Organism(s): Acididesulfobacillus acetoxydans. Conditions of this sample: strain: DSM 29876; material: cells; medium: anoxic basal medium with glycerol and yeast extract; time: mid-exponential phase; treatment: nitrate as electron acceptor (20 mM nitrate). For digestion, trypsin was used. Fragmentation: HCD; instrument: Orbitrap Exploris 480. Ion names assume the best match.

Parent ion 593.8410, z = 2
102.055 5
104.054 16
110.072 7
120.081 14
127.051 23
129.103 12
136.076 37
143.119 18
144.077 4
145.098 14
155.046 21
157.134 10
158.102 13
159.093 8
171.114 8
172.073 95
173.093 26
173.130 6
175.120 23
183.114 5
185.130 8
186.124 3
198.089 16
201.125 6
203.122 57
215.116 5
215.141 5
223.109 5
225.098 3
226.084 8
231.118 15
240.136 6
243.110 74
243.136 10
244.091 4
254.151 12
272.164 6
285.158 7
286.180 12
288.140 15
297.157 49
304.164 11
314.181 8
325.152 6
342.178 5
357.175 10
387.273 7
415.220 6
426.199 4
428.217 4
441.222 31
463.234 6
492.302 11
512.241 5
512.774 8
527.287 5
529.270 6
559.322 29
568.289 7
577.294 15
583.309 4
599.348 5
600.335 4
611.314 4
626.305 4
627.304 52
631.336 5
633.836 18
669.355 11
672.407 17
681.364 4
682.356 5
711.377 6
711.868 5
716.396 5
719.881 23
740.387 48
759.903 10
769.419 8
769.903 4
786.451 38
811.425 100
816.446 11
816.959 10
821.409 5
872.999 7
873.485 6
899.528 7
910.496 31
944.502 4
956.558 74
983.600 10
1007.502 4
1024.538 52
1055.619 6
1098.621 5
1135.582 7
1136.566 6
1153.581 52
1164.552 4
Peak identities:
104.054: imm(M)
175.120: y1
203.122: a2
231.118: b2
285.158: internal-GLN
288.140: b3
387.273: y3
559.322: y5
672.407: y6
769.419: y7-NH3
786.451: y7
899.528: y8
956.558: y9
1055.619: y10
Sequence: MVGLNLGDIVR
Assignment confidence: confident, 99%
PTMs: none
Chemical formula: C51H91N15O15S
Theoretical neutral mass: 1185.6540 Da
Error: +11.3 ppm
Cleavages seen: 8 of 10
Observed mass: 1185.667 Da
Another precursor seems to contribute: GNAVTALENVALWHER (3+), giving b2 172.073, b3 243.110, y2 304.164, b4 342.178, y3 441.222, y4 627.304, y5 740.387, y6 811.425, y7 910.496, y8 1024.538, y9 1153.581